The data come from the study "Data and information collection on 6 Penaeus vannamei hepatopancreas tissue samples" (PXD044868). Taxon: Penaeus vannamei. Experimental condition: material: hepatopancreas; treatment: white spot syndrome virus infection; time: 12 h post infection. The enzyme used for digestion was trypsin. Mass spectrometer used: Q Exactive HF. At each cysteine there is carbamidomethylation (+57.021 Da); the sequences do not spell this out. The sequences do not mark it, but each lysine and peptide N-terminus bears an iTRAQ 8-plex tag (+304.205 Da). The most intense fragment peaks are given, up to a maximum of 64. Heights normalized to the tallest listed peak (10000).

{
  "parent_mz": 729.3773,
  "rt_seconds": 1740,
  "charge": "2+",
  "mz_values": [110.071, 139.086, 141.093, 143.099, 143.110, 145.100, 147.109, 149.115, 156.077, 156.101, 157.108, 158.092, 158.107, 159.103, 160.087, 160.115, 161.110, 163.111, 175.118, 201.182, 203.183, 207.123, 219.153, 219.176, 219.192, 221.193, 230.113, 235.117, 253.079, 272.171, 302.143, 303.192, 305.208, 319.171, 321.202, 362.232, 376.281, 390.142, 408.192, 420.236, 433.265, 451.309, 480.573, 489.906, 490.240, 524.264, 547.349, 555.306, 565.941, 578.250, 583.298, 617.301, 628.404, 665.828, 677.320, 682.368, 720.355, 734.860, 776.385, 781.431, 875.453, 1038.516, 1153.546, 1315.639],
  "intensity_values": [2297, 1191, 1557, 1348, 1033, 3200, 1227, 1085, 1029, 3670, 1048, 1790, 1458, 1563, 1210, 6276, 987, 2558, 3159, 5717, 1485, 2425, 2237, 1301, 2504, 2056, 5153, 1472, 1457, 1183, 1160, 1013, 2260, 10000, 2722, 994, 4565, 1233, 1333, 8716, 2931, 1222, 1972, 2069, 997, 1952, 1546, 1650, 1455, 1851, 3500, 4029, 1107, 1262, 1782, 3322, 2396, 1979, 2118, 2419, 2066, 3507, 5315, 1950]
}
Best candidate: DYVVVGSDSGR
Estimated confidence: high, 99%
Alternatives: none close
Mods: only the fixed ones
Molecular formula: C55[13C]7H100N17[15N]O22
Intensity explained: 31%
From protein: RSE1/DDB1/CPSF1 first beta-propeller domain-containing protein (C7M84_002752, A0A3R7MBW7)
Protein positions: 76-86
Species: Penaeus vannamei
Explained peaks: y3 = 319.171 | b1 = 420.236 | y10 = 1038.516 | b2 = 583.298 | b3 = 682.368 | y1 = 175.118 | b4 = 781.431 | y8 = 776.385 | y9 = 875.453 | y6 = 578.250 | y1-17 = 158.092 | y7 = 677.320 | a2 = 555.306 | y3-17 = 302.143 | y1-18 = 157.108